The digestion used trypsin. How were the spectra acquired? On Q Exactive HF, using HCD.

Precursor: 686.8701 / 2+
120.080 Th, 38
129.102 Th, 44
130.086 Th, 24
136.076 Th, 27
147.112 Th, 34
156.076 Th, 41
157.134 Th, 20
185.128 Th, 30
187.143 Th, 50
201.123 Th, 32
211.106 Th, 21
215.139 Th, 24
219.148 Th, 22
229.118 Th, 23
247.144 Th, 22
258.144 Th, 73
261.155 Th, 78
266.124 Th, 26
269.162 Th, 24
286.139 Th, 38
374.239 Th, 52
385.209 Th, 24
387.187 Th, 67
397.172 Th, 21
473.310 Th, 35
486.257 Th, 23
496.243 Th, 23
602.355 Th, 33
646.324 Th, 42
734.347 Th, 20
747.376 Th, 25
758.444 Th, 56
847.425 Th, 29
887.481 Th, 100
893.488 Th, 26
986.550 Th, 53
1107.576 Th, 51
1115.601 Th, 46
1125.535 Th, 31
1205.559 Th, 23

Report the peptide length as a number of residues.
13 residues.

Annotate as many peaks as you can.
887.481 y8 | 261.155 y2 | 258.144 b3 | 387.187 b4 | 758.444 y7 | 986.550 y9 | 374.239 y3 | 1115.601 y10 | 129.102 y1-H2O | 286.139 internal VEG | 473.310 y4 | 147.112 y1 | 602.355 y5 | 201.123 internal EV-CO | 130.086 y1-NH3 | 385.209 internal VEGV | 229.118 internal EV | 486.257 b5 | 211.106 internal EV-H2O

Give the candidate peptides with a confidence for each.
SGIEVEGVEVLNK, 99%

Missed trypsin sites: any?
There are none.

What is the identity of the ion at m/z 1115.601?
The signal at m/z 1115.601 corresponds to y10, namely the last 10 residues (EVEGVEVLNK), charge 1+.